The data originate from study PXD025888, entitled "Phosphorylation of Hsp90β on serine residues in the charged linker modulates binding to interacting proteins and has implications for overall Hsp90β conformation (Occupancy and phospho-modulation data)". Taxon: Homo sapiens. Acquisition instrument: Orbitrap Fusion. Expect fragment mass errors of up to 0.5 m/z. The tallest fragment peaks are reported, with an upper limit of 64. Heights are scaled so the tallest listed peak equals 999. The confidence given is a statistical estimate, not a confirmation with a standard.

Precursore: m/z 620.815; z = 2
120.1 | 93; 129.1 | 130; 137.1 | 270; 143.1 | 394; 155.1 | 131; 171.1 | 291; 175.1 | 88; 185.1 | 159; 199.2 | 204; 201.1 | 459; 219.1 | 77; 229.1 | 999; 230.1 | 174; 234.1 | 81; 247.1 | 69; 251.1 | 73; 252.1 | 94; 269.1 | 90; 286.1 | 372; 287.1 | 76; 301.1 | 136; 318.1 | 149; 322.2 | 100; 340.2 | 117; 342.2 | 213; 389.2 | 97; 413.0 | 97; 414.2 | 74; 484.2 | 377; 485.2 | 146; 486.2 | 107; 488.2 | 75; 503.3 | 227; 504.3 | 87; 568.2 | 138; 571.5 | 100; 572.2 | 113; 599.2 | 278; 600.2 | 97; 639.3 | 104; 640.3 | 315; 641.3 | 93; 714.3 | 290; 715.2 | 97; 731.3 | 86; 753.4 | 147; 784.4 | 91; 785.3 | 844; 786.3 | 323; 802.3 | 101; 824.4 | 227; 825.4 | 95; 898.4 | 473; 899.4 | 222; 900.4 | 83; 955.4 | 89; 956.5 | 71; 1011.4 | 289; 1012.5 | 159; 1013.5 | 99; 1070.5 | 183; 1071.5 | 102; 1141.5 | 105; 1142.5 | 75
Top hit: VADMALHYANK[Label:13C(6)15N(2)] 0.99
Modified residues: a heavy SILAC label on K11
Elemental formula: C48[13C]6H85N13[15N]2O16S
Calculated mass: 1239.6161 Da
Explained intensity: 34%
Cleavages seen: 10 of 10
From protein: T-complex protein 1 subunit theta (CCT8, P50990)
Neutral mass: 1239.615 Da
Peaks accounted for:
y(1)+	155.1
y(2)+	269.1
y(3)+	340.2
y(4)+	503.3
y(5)+	640.3
y(6)+	753.4
y(7)+	824.4
y(7)++	413.0
y(8)+	955.4
y(9)+	1070.5
y(10)+	1141.5
y(10)++	571.5
b(2)+	171.1
b(3)+	286.1
b(5)+	488.2
y(1)-H2O+	137.1
y(2)-H2O+	251.1
y(2)-NH3+	252.1
y(3)-H2O+	322.2
a(2)+	143.1
a(4)+	389.2
y(4)+ M+1	504.3
y(5)+ M+1	641.3
y(7)+ M+1	825.4
y(9)+ M+1	1071.5
y(10)+ M+1	1142.5